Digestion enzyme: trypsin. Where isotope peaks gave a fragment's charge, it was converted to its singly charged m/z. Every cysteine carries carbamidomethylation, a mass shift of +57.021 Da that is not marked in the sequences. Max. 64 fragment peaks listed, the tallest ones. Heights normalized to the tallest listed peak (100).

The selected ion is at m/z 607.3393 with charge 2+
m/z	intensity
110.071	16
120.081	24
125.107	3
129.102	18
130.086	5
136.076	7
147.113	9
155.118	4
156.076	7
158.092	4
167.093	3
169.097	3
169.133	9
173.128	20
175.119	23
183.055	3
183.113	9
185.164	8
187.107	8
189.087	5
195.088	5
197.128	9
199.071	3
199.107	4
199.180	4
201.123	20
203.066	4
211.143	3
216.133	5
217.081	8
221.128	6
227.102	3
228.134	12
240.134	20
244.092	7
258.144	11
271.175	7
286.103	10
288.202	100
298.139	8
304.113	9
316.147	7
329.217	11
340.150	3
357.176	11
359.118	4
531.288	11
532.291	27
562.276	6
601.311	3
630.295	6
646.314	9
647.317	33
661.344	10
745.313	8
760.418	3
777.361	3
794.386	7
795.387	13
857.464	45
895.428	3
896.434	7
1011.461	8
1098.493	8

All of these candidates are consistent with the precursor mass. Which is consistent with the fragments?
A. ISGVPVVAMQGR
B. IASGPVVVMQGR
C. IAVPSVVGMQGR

A, which is ISGVPVVAMQGR. Matched fragment ions of the b and y series: 7 for A, 1 for B and 2 for C.

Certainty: 0.99
Fragment annotation: 158.092 y1-NH3, 173.128 a2, 175.119 y1, 183.113 b2-H2O, 201.123 b2, 240.134 b3-H2O, 258.144 b3, 562.276 y5, 661.344 y6, 760.418 y7, 857.464 y8